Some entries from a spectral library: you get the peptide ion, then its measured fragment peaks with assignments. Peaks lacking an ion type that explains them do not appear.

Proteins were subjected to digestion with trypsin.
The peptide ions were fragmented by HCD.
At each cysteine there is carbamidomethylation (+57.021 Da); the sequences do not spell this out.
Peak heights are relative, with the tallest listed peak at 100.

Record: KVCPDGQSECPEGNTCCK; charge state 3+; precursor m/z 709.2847
129.102	14	y1-H2O
133.043	31	Imm-C(cam)
147.113	6	y1
199.072	8	internal-SE-H2O
199.107	9	internal-PE-CO
213.087	3	internal-PD
217.082	11	internal-SE
227.102	8	internal-PE
290.079	2	internal-EC
307.142	7	y2
377.110	2	internal-SEC
388.201	20	b3
398.167	10	internal-PDGQ
427.694	6	b8-H2O^2+
467.175	10	y3
474.193	4	y8-H2O^2+
474.681	3	y8-NH3^2+
483.194	46	y8^2+
492.215	6	b9-H2O^2+
554.205	3	y9-H2O^2+
554.698	3	y9-NH3^2+
563.209	16	y9^2+
568.223	10	y4
600.279	6	b5
614.240	5	internal-PDGQSE
682.264	5	y5
739.285	38	y6
785.361	17	b7
854.379	7	b8-H2O
868.330	18	y7
872.392	10	b8
947.368	8	y8-H2O
948.361	9	y8-NH3
965.380	100	y8
983.418	6	b9-H2O
1001.435	30	b9
1125.408	13	y9
1143.457	2	b10-H2O
1161.467	15	b10
Certainty: 0.99

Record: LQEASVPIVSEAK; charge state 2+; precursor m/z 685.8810
129.102	15	y1-H2O
147.113	12	y1
169.133	14	internal-VP-CO
183.148	3	internal-PI-CO
187.108	3	internal-SV
197.129	12	internal-VP
201.123	38	y2-NH3
211.144	4	internal-PI
214.155	3	a2
218.150	11	y2
225.123	25	b2-NH3
242.149	62	b2
258.108	8	internal-QE
284.159	3	internal-SVP
310.214	3	internal-VPI
329.144	7	internal-QEA
371.192	17	b3
434.226	18	y4
526.286	6	internal-PIVSE
533.295	13	y5
597.322	7	internal-PIVSEA
620.333	12	y12-H2O^2+
743.429	100	y7
842.497	13	y8
929.531	29	y9
1000.570	36	y10
1129.610	75	y11
Certainty: 0.99

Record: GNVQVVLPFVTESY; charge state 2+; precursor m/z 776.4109
120.081	100	Imm-F
136.076	99	Imm-Y
172.071	47	b2
182.081	72	y1
269.112	65	y2
271.141	51	b3
318.128	13	internal-TES
327.203	12	internal-VQV
344.197	49	internal-PFV
358.213	10	internal-LPF
382.170	14	b4-NH3
399.196	11	b4
445.245	23	internal-PFVT
457.280	21	internal-VLPF
481.241	38	b5-NH3
498.266	41	b5
574.285	27	internal-PFVTE
580.313	41	b6-NH3
597.333	30	b6
661.316	12	internal-PFVTES
693.390	37	b7-NH3
710.413	10	b7
824.372	13	y7-H2O
842.392	56	y7
955.479	43	y8
Certainty: 0.99

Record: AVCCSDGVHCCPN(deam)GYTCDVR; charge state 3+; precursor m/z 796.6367
133.043	72	Imm-C(cam)
143.118	100	a2
171.113	36	b2
175.119	14	y1
274.187	88	y2
321.067	18	internal-CC
331.143	23	b3
541.732	13	y9^2+
650.292	15	y5
739.933	25	y18^3+
770.289	30	y12^2+
813.355	11	y6
848.337	30	y14^2+
870.375	54	y7
905.853	17	y15^2+
949.368	48	y16^2+
985.405	22	y8
1020.371	7	y17-H2O^2+
1029.381	46	y17^2+
1082.456	61	y9
1100.892	16	y18-NH3^2+
1109.398	53	y18^2+
1242.491	16	y10
1402.516	20	y11
1539.569	12	y12
Certainty: 0.99